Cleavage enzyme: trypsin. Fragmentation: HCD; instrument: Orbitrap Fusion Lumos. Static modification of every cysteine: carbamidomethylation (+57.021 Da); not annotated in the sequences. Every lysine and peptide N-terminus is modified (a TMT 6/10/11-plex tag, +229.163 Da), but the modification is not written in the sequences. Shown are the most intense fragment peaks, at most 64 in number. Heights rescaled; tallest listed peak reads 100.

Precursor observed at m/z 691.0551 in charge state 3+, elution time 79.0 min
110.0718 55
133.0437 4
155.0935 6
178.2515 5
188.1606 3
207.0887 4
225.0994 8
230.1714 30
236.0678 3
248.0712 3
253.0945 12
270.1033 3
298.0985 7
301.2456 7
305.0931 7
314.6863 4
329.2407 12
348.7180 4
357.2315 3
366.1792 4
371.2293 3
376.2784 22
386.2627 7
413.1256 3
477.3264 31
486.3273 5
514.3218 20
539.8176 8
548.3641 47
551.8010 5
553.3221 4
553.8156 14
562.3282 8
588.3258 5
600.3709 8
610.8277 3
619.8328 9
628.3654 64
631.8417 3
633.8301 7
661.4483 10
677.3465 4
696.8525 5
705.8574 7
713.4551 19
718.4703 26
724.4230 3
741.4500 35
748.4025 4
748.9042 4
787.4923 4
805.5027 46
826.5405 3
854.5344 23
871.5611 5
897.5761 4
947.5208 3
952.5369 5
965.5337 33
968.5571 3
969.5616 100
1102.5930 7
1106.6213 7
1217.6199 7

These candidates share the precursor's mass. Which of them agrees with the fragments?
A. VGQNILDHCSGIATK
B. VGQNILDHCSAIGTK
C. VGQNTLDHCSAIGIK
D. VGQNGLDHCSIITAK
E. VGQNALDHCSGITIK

A, sequence VGQNILDHCSGIATK. Matching b and y ions: 22 for A, 19 for B, 5 for C, 8 for D and 5 for E.

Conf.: 99%
Explained peaks: 110.0718 [immonium H]; 133.0437 [immonium C(cam)]; 225.0994 [DH-CO internal]; 230.1714 [whole tag]; 248.0712 [CS internal]; 253.0945 [DH internal]; 270.1033 [HC-CO internal]; 298.0985 [HC internal]; 301.2456 [a1]; 305.0931 [CSG internal]; 329.2407 [b1]; 366.1792 [LDH internal]; 376.2784 [y1]; 386.2627 [b2]; 413.1256 [DHC internal]; 477.3264 [y2]; 486.3273 [a3]; 514.3218 [b3]; 548.3641 [y3]; 551.8010 [y8++]; 553.8156 [b8++]; 600.3709 [a4]; 628.3654 [b4]; 633.8301 [b9++]; 661.4483 [y4]; 677.3465 [b10++]; 696.8525 [b11-H2O++]; 705.8574 [b11++]; 713.4551 [a5]; 718.4703 [y5]; 724.4230 [b5-NH3]; 741.4500 [b5]; 787.4923 [y6-H2O]; 805.5027 [y6]; 826.5405 [a6]; 854.5344 [b6]; 947.5208 [y7-H2O]; 952.5369 [b7-NH3]; 965.5337 [y7]; 969.5616 [b7]; 1102.5930 [y8]; 1106.6213 [b8]; 1217.6199 [y9]